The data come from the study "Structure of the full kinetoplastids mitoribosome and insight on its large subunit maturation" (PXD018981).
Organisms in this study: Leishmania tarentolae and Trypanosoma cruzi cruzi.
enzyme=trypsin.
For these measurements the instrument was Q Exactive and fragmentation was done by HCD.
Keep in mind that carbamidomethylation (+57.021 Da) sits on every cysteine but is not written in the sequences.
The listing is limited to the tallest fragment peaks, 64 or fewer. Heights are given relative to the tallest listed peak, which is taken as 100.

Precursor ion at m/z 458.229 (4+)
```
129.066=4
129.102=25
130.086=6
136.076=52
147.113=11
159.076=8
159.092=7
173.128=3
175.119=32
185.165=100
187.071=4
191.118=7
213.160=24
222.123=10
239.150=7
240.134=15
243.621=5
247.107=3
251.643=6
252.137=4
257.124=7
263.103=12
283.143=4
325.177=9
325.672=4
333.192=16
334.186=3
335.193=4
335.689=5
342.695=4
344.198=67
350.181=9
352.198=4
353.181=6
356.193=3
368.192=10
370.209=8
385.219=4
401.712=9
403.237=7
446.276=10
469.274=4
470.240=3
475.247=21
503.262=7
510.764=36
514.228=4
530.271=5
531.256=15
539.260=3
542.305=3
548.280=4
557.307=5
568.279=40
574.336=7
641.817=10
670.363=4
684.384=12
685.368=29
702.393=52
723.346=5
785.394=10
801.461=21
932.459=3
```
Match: QKQYFDAFDQRVER
Assignment confidence: high
PTMs: none | Molecular formula: C81H120N24O25 | Theoretical neutral mass: 1828.8856 Da | Share of listed intensity explained: 46% | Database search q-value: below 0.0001 | Species: Leishmania tarentolae | Stretches of unproven order: Q1-Q3, Q10-E13
Fragment ions: immonium Y = 136.08, int DA-CO = 159.08, y1 = 175.12, int DA = 187.07, b2-H2O = 239.15, b2-NH3 = 240.13, int FD = 263.10, y5-H2O++ = 335.19, y5-NH3++ = 335.69, y5++ = 344.20, b3-NH3 = 368.19, b3 = 385.22, y6++ = 401.71, y7++ = 475.25, y8++ = 510.76, b4-H2O = 530.27, b4-NH3 = 531.26, y4-NH3 = 542.31, b4 = 548.28, y9++ = 568.28, y10++ = 641.82, y5-NH3 = 670.36, y11++ = 723.35, y6-NH3 = 785.39, y7-NH3 = 932.46